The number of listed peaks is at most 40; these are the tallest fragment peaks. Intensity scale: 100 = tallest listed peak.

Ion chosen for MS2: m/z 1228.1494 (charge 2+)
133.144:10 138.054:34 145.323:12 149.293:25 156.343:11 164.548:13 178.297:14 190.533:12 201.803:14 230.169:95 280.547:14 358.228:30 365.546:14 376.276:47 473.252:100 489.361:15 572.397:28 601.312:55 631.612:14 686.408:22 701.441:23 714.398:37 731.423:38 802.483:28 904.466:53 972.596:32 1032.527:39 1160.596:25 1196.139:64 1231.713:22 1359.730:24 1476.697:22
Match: (+229.16)-QDQLW(+3.99)QQSTAGLTEM(+15.99)LK(+229.16) [90%]
Mods: a TMT 6/10/11-plex tag on the N-terminus, oxidation to kynurenine on W5, oxidation on M15 and a TMT 6/10/11-plex tag on K17; Molecular formula: C100[13C]8H177N25[15N]2O35S; Calculated mass: 2454.2830 Da; Mass error: +0.5 ppm; Explained intensity: 70%; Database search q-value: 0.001; Residues whose order the peaks leave open: S8-M15
Interpreted peaks: 230.169 is whole tag; 358.228 is b1; 376.276 is y1; 473.252 is b2; 489.361 is y2; 572.397 is y3-64; 601.312 is b3; 701.441 is y4-64; 714.398 is b4; 802.483 is y5-64; 904.466 is b5; 972.596 is y7-64; 1032.527 is b6; 1160.596 is b7; 1196.139 is parent-64^2; 1231.713 is y10-64

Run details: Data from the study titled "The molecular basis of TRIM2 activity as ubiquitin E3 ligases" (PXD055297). The study's record names Homo sapiens and Mus musculus. The sample: method: TMT isobaric labelling, high pH reversed-phase fractionation, nanoLC-MS/MS DDA; fraction: fraction 3. Enzyme used for proteolysis: trypsin. Fragmented by HCD.